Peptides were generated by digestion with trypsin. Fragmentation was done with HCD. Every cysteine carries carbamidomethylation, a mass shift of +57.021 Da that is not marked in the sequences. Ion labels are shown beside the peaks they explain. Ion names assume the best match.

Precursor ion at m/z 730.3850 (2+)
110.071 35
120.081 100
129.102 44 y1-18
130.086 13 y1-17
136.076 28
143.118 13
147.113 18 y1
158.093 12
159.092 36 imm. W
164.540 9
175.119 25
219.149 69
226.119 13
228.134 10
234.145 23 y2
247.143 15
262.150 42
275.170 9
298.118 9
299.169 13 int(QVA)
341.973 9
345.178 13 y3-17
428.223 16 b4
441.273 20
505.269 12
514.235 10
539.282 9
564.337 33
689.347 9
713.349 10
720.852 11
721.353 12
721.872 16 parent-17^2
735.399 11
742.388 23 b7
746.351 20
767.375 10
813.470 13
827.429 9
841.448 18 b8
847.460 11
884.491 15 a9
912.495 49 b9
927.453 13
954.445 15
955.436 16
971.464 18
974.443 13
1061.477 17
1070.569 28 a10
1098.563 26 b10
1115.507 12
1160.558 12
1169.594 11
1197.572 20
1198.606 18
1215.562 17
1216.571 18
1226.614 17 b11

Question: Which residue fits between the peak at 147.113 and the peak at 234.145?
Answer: Observed difference: 87.032. Matching residue: serine (S). Residue mass: 87.032.

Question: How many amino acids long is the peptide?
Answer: Peptide length = 13 residues.

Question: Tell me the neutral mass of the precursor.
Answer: Evaluating 2 × (m/z − 1.00728) gives 1458.755 Da.

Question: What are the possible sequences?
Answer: RGVDVSQVAWQSK
Estimated confidence: 0.99
Close rivals: none

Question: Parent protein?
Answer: Ketohexokinase (KHK, P50053), residues 79 to 91.

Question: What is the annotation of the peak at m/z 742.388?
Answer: m/z 742.388: b7, the first 7 residues (RGVDVSQ), charge 1+.